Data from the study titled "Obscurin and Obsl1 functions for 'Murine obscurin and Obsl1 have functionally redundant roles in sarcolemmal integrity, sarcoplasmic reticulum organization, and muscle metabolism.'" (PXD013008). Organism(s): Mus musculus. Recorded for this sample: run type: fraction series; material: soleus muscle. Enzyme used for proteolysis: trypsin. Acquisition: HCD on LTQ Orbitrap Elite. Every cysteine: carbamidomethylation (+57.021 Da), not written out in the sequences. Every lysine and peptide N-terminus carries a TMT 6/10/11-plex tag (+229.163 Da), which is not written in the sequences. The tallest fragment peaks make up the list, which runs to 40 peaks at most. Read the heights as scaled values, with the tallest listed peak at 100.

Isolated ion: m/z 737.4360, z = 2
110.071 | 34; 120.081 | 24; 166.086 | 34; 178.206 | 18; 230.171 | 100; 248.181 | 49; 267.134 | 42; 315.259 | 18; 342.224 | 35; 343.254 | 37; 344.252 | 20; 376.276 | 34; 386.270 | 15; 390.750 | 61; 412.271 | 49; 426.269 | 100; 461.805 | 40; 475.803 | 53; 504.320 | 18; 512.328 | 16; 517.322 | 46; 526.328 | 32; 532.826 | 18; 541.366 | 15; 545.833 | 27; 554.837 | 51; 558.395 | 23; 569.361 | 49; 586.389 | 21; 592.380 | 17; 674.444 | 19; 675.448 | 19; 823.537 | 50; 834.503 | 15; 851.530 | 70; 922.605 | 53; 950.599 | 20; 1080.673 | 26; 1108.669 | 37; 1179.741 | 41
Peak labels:
imm(F) 120.081
y1 166.086
whole tag 230.171
y2 267.134
b1 386.270
b6++ 426.269
b7++ 475.803
b8-H2O++ 517.322
b8++ 526.328
b9-H2O++ 545.833
b9++ 554.837
a3 558.395
b3-NH3 569.361
b3 586.389
a6 823.537
b6-NH3 834.503
b6 851.530
a7 922.605
b7 950.599
a9 1080.673
b9 1108.669
Proposed peptides:
#1 RTVPPAVTGVTF	99%
Modifications: only the fixed ones
Formula: C65[13C]4H113N16[15N]O18
Monoisotopic mass: 1472.8554 Da
Precursor mass error: +1.4 ppm
Bonds covered: 8 of 11
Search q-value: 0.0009
Order taken from the database: T2-V3, P4-A6